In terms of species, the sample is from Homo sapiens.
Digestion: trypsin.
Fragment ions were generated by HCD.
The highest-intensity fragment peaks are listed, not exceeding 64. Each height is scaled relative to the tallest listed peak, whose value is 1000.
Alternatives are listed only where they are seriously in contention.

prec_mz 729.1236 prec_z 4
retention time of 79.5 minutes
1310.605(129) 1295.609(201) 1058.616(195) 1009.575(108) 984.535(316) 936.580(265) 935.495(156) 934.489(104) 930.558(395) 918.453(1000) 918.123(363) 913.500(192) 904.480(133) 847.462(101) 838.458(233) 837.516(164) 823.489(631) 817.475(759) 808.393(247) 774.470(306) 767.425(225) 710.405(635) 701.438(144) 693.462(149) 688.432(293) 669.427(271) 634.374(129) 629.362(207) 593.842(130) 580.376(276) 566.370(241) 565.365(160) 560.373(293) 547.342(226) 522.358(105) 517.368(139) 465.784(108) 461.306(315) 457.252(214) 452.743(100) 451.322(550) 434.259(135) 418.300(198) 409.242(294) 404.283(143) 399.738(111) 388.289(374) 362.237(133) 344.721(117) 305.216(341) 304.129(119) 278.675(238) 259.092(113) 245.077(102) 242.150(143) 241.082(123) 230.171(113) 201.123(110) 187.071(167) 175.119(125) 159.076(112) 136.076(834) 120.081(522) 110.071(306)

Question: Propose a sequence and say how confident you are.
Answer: [+304.2071]-ELYLLMEEEEINAQHSDNK[+304.2071]
Assignment confidence: 0.99
Lower-ranked matches: none close

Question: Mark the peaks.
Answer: 110.071 imm H | 136.076 imm Y | 305.216 cleaved tag | 434.259 b1 | 451.322 y1 | 452.743 y5^2 | 547.342 b2 | 565.365 y2 | 710.405 b3 | 767.425 y4 | 823.489 b4 | 904.480 y5 | 936.580 b5

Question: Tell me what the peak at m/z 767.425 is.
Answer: The identity of the m/z 767.425 peak is y4: the last 4 residues (SDNK), charge 1+.

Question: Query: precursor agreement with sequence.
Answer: With a calculated m/z of 729.1253, the error comes to -2.4 ppm.